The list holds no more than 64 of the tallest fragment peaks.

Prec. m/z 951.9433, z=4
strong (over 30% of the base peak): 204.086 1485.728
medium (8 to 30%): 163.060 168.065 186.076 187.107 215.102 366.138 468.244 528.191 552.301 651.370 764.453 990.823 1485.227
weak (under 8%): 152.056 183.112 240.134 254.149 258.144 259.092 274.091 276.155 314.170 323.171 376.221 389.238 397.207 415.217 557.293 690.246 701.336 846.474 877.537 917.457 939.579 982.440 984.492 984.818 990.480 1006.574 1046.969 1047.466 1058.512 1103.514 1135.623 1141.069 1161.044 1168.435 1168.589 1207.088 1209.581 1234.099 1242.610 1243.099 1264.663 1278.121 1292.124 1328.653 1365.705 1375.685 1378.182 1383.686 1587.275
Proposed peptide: DVVTAAGDMLKDNATEEEILVYLEK, glycosylated (about 1038 Da of glycan, composition uncertain)
Est. probability: 90%
Alternative assignments: -
Ions assigned: 168.065 = oxonium HexNAc-2H2O, 186.076 = oxonium HexNAc-H2O, 187.107 = a2, 204.086 = oxonium HexNAc, 215.102 = b2, 258.144 = y2-H2O, 259.092 = internal EE, 276.155 = y2, 314.170 = b3, 366.138 = oxonium HexHexNAc, 376.221 = internal LVY, 389.238 = y3, 397.207 = b4-H2O, 415.217 = b4, 468.244 = b5-H2O, 528.191 = oxonium Hex2HexNAc, 552.301 = y4, 557.293 = b6, 651.370 = y5, 701.336 = b14++, 764.453 = y6, 877.537 = y7, 990.480 = Y1+++, 1006.574 = y8, 1058.512 = b20++, 1135.623 = y9, 1141.069 = y20++, 1264.663 = y10, 1365.705 = y11, 1383.686 = Y0++, 1485.227 = Y1++, 1485.728 = Y1++ M+1

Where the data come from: The proteins were cleaved with trypsin. Frag. method: HCD.